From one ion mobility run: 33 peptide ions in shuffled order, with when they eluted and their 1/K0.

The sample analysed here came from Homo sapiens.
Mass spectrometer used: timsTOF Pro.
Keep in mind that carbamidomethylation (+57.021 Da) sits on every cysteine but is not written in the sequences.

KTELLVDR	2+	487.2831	24.8	0.855
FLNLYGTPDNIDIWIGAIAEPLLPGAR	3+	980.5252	112.7	1.165
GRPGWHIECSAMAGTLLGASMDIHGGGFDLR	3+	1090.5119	80.4	1.307
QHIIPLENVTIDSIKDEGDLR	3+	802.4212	68.8	1.024
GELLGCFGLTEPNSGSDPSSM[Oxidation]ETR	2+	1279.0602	70.4	1.293
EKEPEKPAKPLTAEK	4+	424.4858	15.4	0.792
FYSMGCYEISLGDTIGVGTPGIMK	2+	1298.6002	93.4	1.349
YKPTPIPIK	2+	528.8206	32.5	0.856
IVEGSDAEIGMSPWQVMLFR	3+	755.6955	99.5	0.981
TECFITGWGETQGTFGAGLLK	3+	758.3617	88.4	1.015
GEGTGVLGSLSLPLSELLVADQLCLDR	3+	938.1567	110.5	1.035
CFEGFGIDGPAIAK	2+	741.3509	66.8	1.030
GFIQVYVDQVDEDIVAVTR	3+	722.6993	104.8	0.980
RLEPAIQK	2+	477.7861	19.9	0.840
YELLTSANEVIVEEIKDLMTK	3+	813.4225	107.2	1.056
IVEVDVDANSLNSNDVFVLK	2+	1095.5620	82.4	1.234
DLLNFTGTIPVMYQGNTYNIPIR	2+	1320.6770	102.5	1.344
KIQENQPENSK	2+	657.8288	0.5	0.923
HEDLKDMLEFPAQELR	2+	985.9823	72.0	1.184
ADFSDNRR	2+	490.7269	2.3	0.823
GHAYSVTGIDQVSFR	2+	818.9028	50.8	1.077
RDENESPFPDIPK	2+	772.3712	47.1	1.028
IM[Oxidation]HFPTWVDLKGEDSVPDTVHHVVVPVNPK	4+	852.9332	68.2	1.112
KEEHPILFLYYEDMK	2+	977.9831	66.9	1.177
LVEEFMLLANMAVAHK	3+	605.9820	92.5	0.917
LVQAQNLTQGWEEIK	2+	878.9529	65.1	1.135
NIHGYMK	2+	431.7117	10.3	0.797
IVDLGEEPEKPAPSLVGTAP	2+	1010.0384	64.9	1.197
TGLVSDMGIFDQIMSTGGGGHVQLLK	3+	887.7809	97.6	1.086
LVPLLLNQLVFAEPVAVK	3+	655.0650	105.2	0.915
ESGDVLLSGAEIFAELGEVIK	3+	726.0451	111.4	0.955
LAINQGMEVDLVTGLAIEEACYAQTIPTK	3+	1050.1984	105.0	1.257
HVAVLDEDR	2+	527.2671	23.7	0.871